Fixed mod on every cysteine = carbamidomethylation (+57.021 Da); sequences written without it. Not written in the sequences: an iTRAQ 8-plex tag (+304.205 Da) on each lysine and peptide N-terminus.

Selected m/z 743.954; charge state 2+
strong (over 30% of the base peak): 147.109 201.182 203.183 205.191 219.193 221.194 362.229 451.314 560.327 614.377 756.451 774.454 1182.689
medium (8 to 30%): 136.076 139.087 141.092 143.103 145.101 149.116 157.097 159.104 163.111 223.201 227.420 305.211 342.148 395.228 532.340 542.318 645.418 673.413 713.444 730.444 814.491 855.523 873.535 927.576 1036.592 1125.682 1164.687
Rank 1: GPTLTVYK
Estimated confidence: 0.99
Explained intensity: 44%; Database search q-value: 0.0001; Organism: Capra hircus; Residues whose order the peaks leave open: P2-T3
Peaks accounted for:
m/z 136.076: imm(Y)
m/z 305.211: cleaved tag
m/z 362.229: b1+
m/z 451.314: y1+
m/z 532.340: a3+
m/z 542.318: b3-H2O+
m/z 560.327: b3+
m/z 614.377: y2+
m/z 645.418: a4+
m/z 673.413: b4+
m/z 713.444: y3+
m/z 756.451: b5-H2O+
m/z 774.454: b5+
m/z 814.491: y4+
m/z 855.523: b6-H2O+
m/z 873.535: b6+
m/z 927.576: y5+
m/z 1036.592: b7+
m/z 1125.682: y7+

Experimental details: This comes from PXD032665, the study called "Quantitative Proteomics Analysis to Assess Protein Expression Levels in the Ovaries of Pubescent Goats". Taxon: Capra hircus. The digesting enzyme was trypsin. Instrument of acquisition: Q Exactive HF.